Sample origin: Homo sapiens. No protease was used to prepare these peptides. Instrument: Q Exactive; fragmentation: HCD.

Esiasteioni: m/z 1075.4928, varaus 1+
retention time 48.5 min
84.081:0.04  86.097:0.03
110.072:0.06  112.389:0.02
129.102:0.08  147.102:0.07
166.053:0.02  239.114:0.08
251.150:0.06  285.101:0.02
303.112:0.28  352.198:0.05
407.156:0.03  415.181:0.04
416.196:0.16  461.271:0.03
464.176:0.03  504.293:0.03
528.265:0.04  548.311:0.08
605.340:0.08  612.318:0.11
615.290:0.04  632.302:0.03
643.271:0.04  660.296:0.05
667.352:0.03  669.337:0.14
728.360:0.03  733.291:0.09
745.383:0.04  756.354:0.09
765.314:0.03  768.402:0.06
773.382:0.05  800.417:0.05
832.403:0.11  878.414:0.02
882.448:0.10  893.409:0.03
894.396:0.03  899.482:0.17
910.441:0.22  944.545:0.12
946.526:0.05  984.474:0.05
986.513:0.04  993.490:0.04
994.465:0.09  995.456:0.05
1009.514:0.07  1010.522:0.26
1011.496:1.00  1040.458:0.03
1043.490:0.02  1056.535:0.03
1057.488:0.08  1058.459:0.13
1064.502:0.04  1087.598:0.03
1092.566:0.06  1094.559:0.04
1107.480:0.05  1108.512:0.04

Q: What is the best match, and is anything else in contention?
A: NEYGPVLHM[Oxidation]
Probability: 99%
Other candidates: nothing close

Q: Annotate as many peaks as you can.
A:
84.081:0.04[unassigned]  86.097:0.03[Imm-L/I]
110.072:0.06[Imm-H]  112.389:0.02[unassigned]
129.102:0.08[unassigned]  147.102:0.07[unassigned]
166.053:0.02[y1]  239.114:0.08[y2-CH4SO]
251.150:0.06[unassigned]  285.101:0.02[y2-H2O]
303.112:0.28[y2]  352.198:0.05[y3-CH4SO]
407.156:0.03[b3]  415.181:0.04[unassigned]
416.196:0.16[y3]  461.271:0.03[unassigned]
464.176:0.03[b4]  504.293:0.03[unassigned]
528.265:0.04[unassigned]  548.311:0.08[unassigned]
605.340:0.08[y6-CH4SO]  612.318:0.11[y5]
615.290:0.04[unassigned]  632.302:0.03[a6]
643.271:0.04[b6-NH3]  660.296:0.05[b6]
667.352:0.03[unassigned]  669.337:0.14[y6]
728.360:0.03[unassigned]  733.291:0.09[unassigned]
745.383:0.04[a7]  756.354:0.09[b7-NH3]
765.314:0.03[unassigned]  768.402:0.06[y7-CH4SO]
773.382:0.05[b7]  800.417:0.05[unassigned]
832.403:0.11[y7]  878.414:0.02[unassigned]
882.448:0.10[a8]  893.409:0.03[b8-NH3]
894.396:0.03[unassigned]  899.482:0.17[unassigned]
910.441:0.22[b8]  944.545:0.12[unassigned]
946.526:0.05[unassigned]  984.474:0.05[unassigned]
986.513:0.04[unassigned]  993.490:0.04[unassigned]
994.465:0.09[unassigned]  995.456:0.05[unassigned]
1009.514:0.07[unassigned]  1010.522:0.26[unassigned]
1011.496:1.00[unassigned]  1040.458:0.03[unassigned]
1043.490:0.02[unassigned]  1056.535:0.03[unassigned]
1057.488:0.08[unassigned]  1058.459:0.13[prec-NH3]
1064.502:0.04[unassigned]  1087.598:0.03[unassigned]
1092.566:0.06[unassigned]  1094.559:0.04[unassigned]
1107.480:0.05[unassigned]  1108.512:0.04[unassigned]

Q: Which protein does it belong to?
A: Pleiotropic regulator 1 (PLRG1, O43660), residues 50 to 58.

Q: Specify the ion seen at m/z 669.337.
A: The ion at m/z 669.337 is y6, corresponding to the last 6 residues (GPVLHM), charge 1+.

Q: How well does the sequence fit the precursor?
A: With a calculated m/z of 1075.4877, the error comes to +4.7 ppm.

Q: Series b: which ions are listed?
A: b3, b4, b6, b7 and b8.